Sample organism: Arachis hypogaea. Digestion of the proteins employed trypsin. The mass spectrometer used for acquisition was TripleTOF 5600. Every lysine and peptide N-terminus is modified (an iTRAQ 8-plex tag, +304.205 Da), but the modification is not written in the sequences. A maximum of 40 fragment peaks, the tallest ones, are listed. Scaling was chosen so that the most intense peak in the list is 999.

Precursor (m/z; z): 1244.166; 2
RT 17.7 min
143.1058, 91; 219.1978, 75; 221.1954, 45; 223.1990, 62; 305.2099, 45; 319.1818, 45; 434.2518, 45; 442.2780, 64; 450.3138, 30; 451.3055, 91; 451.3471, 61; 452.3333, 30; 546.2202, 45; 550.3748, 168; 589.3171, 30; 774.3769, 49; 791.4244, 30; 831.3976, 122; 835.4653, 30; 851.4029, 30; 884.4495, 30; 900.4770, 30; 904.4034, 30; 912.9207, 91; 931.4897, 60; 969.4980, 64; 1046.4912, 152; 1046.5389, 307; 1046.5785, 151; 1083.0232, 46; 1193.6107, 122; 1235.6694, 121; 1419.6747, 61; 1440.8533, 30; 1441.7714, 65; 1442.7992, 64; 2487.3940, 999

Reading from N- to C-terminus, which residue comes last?
K, lysine.

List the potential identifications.
HFRGEDFPEQNYIVK
Match confidence: 99%

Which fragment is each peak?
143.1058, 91 none; 219.1978, 75 none; 221.1954, 45 none; 223.1990, 62 none; 305.2099, 45 tag ion; 319.1818, 45 none; 434.2518, 45 none; 442.2780, 64 b1; 450.3138, 30 none; 451.3055, 91 none; 451.3471, 61 none; 452.3333, 30 none; 546.2202, 45 none; 550.3748, 168 y2; 589.3171, 30 none; 774.3769, 49 b10^2+; 791.4244, 30 none; 831.3976, 122 b11^2+; 835.4653, 30 none; 851.4029, 30 none; 884.4495, 30 none; 900.4770, 30 none; 904.4034, 30 b12-NH3^2+; 912.9207, 91 b12^2+; 931.4897, 60 b5; 969.4980, 64 none; 1046.4912, 152 none; 1046.5389, 307 b6; 1046.5785, 151 none; 1083.0232, 46 none; 1193.6107, 122 b7; 1235.6694, 121 precursor-NH3^2+; 1419.6747, 61 b9; 1440.8533, 30 none; 1441.7714, 65 y9; 1442.7992, 64 none; 2487.3940, 999 none

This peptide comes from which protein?
Formate dehydrogenase, mitochondrial (Ahy_A05g022553, A0A444Z225), residues 360 to 374.